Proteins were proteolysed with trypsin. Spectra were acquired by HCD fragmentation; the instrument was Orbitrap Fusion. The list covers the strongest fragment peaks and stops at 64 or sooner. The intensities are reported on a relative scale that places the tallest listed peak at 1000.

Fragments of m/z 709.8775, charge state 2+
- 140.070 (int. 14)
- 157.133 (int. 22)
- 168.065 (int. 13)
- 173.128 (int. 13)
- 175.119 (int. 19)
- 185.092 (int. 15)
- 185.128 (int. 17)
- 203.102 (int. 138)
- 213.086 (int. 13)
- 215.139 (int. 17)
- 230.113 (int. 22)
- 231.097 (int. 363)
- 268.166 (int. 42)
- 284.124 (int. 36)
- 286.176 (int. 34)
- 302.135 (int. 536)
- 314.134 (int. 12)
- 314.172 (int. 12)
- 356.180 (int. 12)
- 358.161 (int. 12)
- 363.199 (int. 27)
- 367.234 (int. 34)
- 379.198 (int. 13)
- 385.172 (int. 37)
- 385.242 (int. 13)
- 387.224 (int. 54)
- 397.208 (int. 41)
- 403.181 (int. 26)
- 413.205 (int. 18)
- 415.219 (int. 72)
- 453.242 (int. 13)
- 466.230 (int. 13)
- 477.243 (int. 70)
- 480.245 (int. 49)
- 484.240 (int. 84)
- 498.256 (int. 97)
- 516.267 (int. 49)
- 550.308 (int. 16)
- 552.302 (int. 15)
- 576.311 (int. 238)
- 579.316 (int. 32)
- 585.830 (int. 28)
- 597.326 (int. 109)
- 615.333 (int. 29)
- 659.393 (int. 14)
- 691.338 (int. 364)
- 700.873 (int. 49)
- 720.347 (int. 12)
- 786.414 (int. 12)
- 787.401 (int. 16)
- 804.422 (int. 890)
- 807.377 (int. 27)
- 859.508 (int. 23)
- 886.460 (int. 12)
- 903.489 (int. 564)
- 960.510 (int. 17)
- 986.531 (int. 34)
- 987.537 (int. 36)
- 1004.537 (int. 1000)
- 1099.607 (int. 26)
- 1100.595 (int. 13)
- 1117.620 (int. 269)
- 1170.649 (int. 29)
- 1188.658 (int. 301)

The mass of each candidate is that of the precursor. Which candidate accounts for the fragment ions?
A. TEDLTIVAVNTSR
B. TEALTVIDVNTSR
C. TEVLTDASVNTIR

TEALTVIDVNTSR, choice B. The b and y ions that match come to 7 for A, 15 for B and 3 for C.

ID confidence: very strong
Peaks accounted for:
y1: 175.12
y3: 363.20
y4: 477.24
y5: 576.31
y6: 691.34
y7: 804.42
y8: 903.49
y9: 1004.54
y10: 1117.62
y11: 1188.66
b2: 231.10
b3: 302.14
b4: 415.22
b5: 516.27
b6: 615.33
y7-H2O: 786.41
y7-NH3: 787.40
y8-NH3: 886.46
y9-H2O: 986.53
y10-H2O: 1099.61
y10-NH3: 1100.60
y10-H2O 2+: 550.31
y11-H2O: 1170.65
y11-H2O 2+: 585.83
b2-H2O: 213.09
b3-H2O: 284.12
b4-H2O: 397.21
b5-H2O: 498.26
b6-H2O: 597.33
a2: 203.10
a4: 387.22
prec-H2O 2+: 700.87
internal AL-CO: 157.13
internal AL: 185.13
internal LT: 215.14
internal ALT-H2O: 268.17
internal ALT: 286.18
internal EAL: 314.17
internal ALTV: 385.24
y9-H2O M+1: 987.54